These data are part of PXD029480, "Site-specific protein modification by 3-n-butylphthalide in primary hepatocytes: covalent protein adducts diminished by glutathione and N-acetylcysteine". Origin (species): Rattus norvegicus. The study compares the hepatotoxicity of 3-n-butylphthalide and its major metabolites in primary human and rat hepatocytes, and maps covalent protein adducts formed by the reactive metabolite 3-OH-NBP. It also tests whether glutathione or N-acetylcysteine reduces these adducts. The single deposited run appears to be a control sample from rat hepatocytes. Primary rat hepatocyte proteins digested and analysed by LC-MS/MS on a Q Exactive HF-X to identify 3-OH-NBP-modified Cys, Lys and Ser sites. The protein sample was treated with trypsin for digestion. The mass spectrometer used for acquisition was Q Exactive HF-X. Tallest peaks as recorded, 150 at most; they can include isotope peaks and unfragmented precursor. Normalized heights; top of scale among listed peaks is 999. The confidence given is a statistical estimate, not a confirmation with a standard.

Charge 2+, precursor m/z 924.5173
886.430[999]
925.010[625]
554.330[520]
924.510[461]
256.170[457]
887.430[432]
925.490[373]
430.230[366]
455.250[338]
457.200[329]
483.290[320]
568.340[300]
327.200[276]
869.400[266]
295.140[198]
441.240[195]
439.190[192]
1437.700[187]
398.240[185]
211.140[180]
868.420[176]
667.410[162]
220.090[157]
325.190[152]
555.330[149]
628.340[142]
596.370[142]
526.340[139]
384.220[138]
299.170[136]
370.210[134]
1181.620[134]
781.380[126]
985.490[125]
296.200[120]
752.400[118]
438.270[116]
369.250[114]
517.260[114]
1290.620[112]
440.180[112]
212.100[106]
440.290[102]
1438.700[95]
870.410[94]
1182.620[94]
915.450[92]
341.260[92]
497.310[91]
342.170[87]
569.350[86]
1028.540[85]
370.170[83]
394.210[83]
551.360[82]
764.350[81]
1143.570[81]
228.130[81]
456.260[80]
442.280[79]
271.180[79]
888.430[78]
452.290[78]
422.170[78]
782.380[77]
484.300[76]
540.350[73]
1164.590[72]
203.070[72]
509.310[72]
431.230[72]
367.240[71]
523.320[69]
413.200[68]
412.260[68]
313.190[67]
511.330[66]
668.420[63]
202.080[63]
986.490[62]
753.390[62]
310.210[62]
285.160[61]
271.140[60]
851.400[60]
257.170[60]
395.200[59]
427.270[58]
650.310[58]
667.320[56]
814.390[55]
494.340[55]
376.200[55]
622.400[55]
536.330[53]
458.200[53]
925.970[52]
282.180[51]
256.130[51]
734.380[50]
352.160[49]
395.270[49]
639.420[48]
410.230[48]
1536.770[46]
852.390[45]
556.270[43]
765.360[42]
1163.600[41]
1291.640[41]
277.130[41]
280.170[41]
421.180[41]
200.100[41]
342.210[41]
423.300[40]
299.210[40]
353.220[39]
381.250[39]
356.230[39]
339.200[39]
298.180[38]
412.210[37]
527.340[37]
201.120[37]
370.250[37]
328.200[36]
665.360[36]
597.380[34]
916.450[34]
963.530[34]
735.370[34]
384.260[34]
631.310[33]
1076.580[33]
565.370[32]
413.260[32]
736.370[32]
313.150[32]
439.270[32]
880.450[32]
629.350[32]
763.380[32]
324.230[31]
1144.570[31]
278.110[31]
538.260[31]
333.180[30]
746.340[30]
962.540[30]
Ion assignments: 202.08 [y2-H2O], 203.07 [y2-NH3], 220.09 [y2], 256.13 [PGT internal], 256.17 [b3], 299.17 [AAGV internal], 313.19 [IAAG internal], 325.19 [PIN internal], 333.18 [y3], 353.22 [GVPV internal], 369.25 [b4], 370.17 [PGTN internal], 370.25 [b4 isotope], 413.20 [y4-NH3], 430.23 [y4], 431.23 [y4 isotope], 440.29 [b5], 511.33 [b6], 517.26 [y5], 540.35 [a7], 568.34 [b7], 631.31 [y6], 639.42 [a8], 667.41 [b8], 868.42 [y9-H2O], 869.40 [y9-NH3], 870.41 [y9-NH3 isotope], 886.43 [y9], 887.43 [y9 isotope], 888.43 [y9 2nd isotope], 924.51 [p++], 925.01 [p++ isotope], 985.49 [y10], 986.49 [y10 isotope], 1163.60 [y12-H2O], 1164.59 [y12-NH3], 1181.62 [y12], 1182.62 [y12 isotope]
Peptide call: AIAIAAGVPVVPGTNSPINS
Match confidence: 0.99
Theoretical neutral mass: 1847.0153 Da | Error: +2.6 ppm | Matched intensity: 41% | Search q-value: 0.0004 | From protein: Pyruvate carboxylase, mitochondrial (Pc, P52873) | Residues: 157-176 | Protein's organism: Rattus norvegicus | Measured neutral mass: 1847.020 Da | Peptide ends: one end was not made by the enzyme | Order not shown by the fragments: A1-A3, P9-V10, P12-T14, N19-S20